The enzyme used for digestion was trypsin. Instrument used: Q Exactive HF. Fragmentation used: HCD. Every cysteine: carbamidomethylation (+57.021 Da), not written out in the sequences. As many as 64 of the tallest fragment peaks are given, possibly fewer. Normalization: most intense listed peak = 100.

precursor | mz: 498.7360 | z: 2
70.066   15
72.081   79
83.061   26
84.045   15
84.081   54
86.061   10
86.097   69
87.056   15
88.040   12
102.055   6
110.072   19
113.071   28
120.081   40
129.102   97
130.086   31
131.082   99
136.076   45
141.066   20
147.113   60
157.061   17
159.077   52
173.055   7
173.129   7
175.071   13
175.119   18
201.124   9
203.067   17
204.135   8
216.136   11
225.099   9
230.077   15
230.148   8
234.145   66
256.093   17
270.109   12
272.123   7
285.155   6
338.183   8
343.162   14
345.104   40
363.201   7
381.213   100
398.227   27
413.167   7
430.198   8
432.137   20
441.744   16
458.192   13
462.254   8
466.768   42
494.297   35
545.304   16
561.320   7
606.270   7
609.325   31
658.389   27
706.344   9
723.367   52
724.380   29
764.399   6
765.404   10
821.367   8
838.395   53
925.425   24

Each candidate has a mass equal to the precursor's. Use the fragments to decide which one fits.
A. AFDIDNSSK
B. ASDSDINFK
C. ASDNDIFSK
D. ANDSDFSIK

Answer: C
Count the b and y ions that match: 3 for A, 5 for B, 9 for C and 4 for D.

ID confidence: firm
Peak labels: 147.113 -> y(1) | 234.145 -> y(2) | 381.213 -> y(3) | 494.297 -> y(4) | 609.325 -> y(5) | 723.367 -> y(6) | 838.395 -> y(7) | 925.425 -> y(8) | 159.077 -> b(2) | 129.102 -> y(1)-H2O | 130.086 -> y(1)-NH3 | 216.136 -> y(2)-H2O | 363.201 -> y(3)-H2O | 706.344 -> y(6)-NH3 | 821.367 -> y(7)-NH3 | 141.066 -> b(2)-H2O | 256.093 -> b(3)-H2O | 131.082 -> a(2) | 175.071 -> int(SD-CO) | 203.067 -> int(SD) | 230.077 -> int(DN) | 343.162 -> int(NDI) | 345.104 -> int(DND) | 432.137 -> int(SDND) | 84.081 -> Imm-K-NH3 | 86.097 -> Imm-L/I | 87.056 -> Imm-N | 88.040 -> Imm-D | 120.081 -> Imm-F